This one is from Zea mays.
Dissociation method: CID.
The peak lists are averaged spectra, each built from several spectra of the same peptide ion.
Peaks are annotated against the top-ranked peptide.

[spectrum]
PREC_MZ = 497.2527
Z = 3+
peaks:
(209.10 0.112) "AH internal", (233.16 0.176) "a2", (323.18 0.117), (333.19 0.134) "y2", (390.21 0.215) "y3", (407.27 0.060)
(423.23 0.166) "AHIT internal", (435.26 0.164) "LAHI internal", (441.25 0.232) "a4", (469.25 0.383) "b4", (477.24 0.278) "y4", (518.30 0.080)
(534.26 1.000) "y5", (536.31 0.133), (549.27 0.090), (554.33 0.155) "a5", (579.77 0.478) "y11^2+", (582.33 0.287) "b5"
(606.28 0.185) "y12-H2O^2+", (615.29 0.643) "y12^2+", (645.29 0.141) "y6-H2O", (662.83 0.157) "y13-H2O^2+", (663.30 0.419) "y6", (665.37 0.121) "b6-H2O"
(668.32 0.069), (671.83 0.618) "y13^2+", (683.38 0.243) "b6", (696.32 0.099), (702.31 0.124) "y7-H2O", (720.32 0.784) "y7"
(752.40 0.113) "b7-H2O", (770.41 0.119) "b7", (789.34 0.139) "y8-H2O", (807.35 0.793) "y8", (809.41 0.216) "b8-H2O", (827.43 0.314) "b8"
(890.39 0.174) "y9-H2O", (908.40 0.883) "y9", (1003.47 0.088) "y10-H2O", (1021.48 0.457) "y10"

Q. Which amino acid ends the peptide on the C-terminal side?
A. K (lysine).

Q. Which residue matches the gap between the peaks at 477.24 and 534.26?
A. The spacing of 57.02 matches glycine (G), whose residue mass is 57.02.

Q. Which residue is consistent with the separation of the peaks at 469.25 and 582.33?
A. Gap: 113.08 | Match: leucine or isoleucine (L/I) | Residue mass: 113.08

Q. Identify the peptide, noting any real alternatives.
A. FLAHITSGEGSGWK - 0.99

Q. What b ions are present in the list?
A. b4, b5, b6, b7 and b8.

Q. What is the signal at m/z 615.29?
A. The m/z 615.29 peak is y12^2+, meaning the last 12 residues (AHITSGEGSGWK), charge 2+.